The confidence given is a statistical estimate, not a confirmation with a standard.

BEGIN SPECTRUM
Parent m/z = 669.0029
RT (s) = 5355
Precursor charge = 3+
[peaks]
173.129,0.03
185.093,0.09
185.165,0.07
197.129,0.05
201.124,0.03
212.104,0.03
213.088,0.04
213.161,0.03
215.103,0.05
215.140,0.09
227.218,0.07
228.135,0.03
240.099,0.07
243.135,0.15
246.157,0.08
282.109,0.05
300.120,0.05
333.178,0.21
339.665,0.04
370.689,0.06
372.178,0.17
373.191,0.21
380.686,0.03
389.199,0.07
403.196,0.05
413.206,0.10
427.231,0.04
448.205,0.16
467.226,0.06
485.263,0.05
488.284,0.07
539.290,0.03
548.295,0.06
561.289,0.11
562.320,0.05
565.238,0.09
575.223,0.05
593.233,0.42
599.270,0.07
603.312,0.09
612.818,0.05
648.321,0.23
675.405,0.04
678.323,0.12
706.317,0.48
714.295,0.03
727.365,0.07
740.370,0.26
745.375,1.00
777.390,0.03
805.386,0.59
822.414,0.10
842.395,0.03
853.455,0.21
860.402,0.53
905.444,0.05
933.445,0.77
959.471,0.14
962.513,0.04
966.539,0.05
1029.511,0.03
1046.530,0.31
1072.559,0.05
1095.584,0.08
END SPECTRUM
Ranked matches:
* [Gln->pyro-Glu]-QQDTHIVQLVDPSLDGEK, almost certain, 99%
Calculated monoisotopic mass: 2003.9800 Da | Mass error: +3.4 ppm | Matched intensity: 76% | Bond coverage: 12 of 17
Matched peaks:
745.375 → y7
933.445 → b8
805.386 → b7
860.402 → y8
706.317 → b6
593.233 → b5
1046.530 → b9
648.321 → y6
373.191 → y7^2
333.178 → y3
448.205 → y4
959.471 → y9
678.323 → a6
561.289 → y5
413.206 → int DPSL
565.238 → a5
185.093 → int PS
727.365 → y7-H2O
185.165 → int IV-CO
240.099 → b2
599.270 → int PSLDGE
467.226 → b8^2
403.196 → b7^2
215.103 → int VD
282.109 → int DPS-H2O
1072.559 → y10
575.223 → b5-H2O
300.120 → int DPS
905.444 → a8
213.088 → int DP
842.395 → y8-H2O
212.104 → a2
228.135 → int VQ
213.161 → int IV
1029.511 → b9-NH3
173.129 → int SL-CO
777.390 → a7
201.124 → int SL

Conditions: Sampled organism(s): Danio rerio. The digesting enzyme was trypsin. The fragments were produced by HCD.